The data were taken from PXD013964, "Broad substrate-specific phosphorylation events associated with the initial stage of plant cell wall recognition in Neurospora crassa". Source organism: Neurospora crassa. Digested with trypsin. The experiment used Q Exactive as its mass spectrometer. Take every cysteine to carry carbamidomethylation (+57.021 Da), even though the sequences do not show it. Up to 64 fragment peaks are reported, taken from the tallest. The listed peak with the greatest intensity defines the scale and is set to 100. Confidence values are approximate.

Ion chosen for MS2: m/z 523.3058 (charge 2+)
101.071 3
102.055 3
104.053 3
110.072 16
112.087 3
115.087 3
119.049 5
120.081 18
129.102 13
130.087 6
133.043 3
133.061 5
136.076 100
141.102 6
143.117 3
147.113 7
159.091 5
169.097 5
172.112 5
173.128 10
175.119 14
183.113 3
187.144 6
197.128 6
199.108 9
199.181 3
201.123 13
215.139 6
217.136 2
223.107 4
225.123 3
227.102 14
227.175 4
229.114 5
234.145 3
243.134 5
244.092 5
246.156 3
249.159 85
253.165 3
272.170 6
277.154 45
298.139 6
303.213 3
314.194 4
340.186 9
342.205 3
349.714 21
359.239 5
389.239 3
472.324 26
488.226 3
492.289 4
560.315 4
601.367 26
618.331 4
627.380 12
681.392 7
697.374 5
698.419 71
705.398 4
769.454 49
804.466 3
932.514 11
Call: LYAPEILRA, 99%
Elemental formula: C49H80N12O13
Theoretical neutral mass: 1044.5968 Da
Explained intensity: 70%
Cleavages seen: 7 of 8
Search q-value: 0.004
From protein: Small ribosomal subunit protein uS9 (rps-16, Q7SFJ9)
Position in protein: 37-45
Protein's organism: Neurospora crassa
Measured neutral mass: 1044.597 Da
Termini: one end was not made by the enzyme
What each peak is:
immonium E	102.055
immonium R-17	112.087
immonium Y	136.076
AP-28 internal	141.102
AP internal	169.097
PE-28 internal	199.108
IL-28 internal	199.181
EI-28 internal	215.139
EI-18 internal	225.123
PE internal	227.102
IL internal	227.175
EI internal	243.134
y2	246.156
a2	249.159
b2	277.154
APE internal	298.139
PEI internal	340.186
y6(2+)	349.714
y3	359.239
y4	472.324
y5	601.367
y6-17	681.392
y6	698.419
y7	769.454
y8	932.514